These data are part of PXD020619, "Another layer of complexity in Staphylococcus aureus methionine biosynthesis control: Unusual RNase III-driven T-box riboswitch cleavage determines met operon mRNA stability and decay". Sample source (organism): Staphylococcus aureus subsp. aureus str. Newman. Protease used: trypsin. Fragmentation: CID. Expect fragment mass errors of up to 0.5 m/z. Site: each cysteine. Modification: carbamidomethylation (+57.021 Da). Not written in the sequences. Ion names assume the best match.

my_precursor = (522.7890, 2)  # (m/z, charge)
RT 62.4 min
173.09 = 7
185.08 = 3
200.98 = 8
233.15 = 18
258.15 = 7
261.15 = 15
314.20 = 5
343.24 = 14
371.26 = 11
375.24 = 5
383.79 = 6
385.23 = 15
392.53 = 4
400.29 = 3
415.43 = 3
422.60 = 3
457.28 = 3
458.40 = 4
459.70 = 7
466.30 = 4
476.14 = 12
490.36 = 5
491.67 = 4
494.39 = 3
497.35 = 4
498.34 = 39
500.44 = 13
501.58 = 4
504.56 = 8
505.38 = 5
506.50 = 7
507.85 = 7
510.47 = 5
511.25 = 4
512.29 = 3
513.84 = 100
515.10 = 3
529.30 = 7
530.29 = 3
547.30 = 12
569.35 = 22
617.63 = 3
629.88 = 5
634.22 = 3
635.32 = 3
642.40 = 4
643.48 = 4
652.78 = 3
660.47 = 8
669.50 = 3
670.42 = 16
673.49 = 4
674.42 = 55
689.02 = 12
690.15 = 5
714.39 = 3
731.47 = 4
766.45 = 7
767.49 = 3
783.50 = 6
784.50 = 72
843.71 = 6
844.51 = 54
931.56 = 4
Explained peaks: 185.08 (y1 +R[Label:13C(6)15N(4)]), 314.20 (y2 +E), 385.23 (y3 +A), 498.34 (y4 +L), 569.35 (y5 +A), 670.42 (y6 +T), 784.50 (y7 +N), 931.56 (y8 +F), 466.30 (y8^2), 261.15 (b2 +LF), 375.24 (b3 +N), 476.14 (b4 +T), 547.30 (b5 +A), 660.47 (b6 +L), 731.47 (b7 +A), 766.45 (y7-H2O), 529.30 (b5-H2O), 642.40 (b6-H2O), 714.39 (b7-NH3), 233.15 (a2), 513.84 (precursor-H2O^2)
Ranking:
* LFNTALAER[Label:13C(6)15N(4)] 99%
Mods: a heavy SILAC label on R9 | Chemical formula: C40[13C]6H75N9[15N]4O14 | Source protein: Uncharacterized protein (NWMN_0947, A0A0H3K7Y9) | Location: 80-88 | Taxon: Staphylococcus aureus | Observed mass: 1043.563 Da | Order taken from the database: none